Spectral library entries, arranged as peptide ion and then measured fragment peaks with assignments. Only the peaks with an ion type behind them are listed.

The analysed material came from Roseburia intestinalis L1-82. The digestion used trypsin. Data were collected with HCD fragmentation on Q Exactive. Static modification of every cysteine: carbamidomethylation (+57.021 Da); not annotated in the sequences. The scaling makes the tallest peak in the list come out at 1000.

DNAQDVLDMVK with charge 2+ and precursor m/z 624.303
87.056  34 imm. N
88.040  372 a1
101.071  82 imm. Q
104.053  69 imm. M
129.102  145 y1-18
130.086  149 y1-17
147.113  282 y1
186.087  48 int NA
187.107  46 int DV-28
200.103  98 int AQ
201.123  29 int LD-28
202.082  179 a2
212.066  190 b2-18
213.050  197 b2-17
215.102  72 int DV
229.118  39 int LD
230.077  1000 b2
244.093  59 int QD
246.181  174 y2
247.074  59 int DM
283.103  122 b3-18
284.087  126 b3-17
301.114  325 b3
315.129  79 int AQD
328.186  70 int DVL
343.161  43 int QDV
346.142  32 int DMV
360.158  74 int LDM
377.221  182 y3
412.145  49 b4-17
443.213  126 int DVLD
459.226  41 int VLDM
465.241  34 y8-18(2+)
492.248  200 y4
527.172  42 b5-17
605.332  248 y5
704.399  151 y6
819.426  380 y7
929.473  30 y8-18
930.460  159 y8-17
947.486  110 y8
1018.522  133 y9
Confidence: very high

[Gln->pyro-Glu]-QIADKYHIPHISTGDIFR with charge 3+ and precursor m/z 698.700
175.119  169 y1
183.113  51 int IS-18
197.128  152 a2
201.123  111 int IS
207.124  275 int PH-28
223.155  203 int HI-28
229.118  92 int DI
235.119  604 int PH
244.129  71 int DK
251.150  171 int HI
296.160  44 b3
301.129  205 int YH
305.161  56 y2-17
348.202  112 int HIP
414.213  153 int YHI
420.206  83 b7(2+)
435.271  285 y3
523.274  234 y9(2+)
542.309  42 int KYHI
571.801  326 y10(2+)
593.803  251 b10(2+)
607.318  90 y5
628.344  47 y11(2+)
650.346  58 b11(2+)
684.335  151 b6-18
702.344  99 b6
708.372  142 y6
778.404  46 y13(2+)
795.398  1000 y7
811.408  108 a7
839.404  284 b7
908.482  621 y8
924.493  169 a8
952.488  337 b8
1045.540  135 y9
1142.595  439 y10
1186.602  44 b10
Confidence: very high